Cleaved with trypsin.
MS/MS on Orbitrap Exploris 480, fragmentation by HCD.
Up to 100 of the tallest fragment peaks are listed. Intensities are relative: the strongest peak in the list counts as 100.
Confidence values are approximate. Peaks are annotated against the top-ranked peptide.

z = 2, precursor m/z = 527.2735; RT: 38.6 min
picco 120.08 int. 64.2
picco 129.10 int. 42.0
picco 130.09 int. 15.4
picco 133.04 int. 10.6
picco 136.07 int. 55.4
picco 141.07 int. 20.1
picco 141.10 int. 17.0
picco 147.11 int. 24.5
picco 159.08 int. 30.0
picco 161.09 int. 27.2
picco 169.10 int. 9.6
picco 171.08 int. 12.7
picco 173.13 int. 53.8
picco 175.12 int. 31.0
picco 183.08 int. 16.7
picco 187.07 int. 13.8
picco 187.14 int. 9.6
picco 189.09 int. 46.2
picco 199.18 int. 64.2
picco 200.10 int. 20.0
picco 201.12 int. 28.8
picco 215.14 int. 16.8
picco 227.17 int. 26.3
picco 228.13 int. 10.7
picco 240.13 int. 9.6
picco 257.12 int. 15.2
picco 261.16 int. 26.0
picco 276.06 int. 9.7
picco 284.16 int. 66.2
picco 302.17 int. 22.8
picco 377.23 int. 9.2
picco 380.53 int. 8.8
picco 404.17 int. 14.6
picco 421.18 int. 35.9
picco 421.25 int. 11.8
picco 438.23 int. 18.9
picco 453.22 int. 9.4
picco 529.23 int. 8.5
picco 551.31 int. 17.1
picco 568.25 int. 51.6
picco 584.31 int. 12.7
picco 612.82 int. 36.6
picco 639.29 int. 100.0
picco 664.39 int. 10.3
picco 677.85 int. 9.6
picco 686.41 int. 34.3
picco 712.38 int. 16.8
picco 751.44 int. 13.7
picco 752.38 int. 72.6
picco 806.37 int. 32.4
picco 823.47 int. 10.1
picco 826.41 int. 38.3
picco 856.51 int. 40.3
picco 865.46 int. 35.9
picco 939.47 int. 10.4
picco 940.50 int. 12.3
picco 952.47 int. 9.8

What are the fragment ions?
639.29	y5
752.38	y6
284.16	b3-H2O
120.08	imm(F)
199.18	int. LL-CO
173.13	int. SL-CO
568.25	y4
189.09	b2
129.10	y1-H2O
421.18	y3
865.46	y7
201.12	int. SL
161.09	a2
227.17	int. LL
261.16	y2
147.11	y1
302.17	b3
130.09	y1-NH3
171.08	b2-H2O
133.04	imm(C(cam))

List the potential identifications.
* TSLLAFC[Carbamidomethyl]NK, 99%

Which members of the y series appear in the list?
y1, y2, y3, y4, y5, y6 and y7.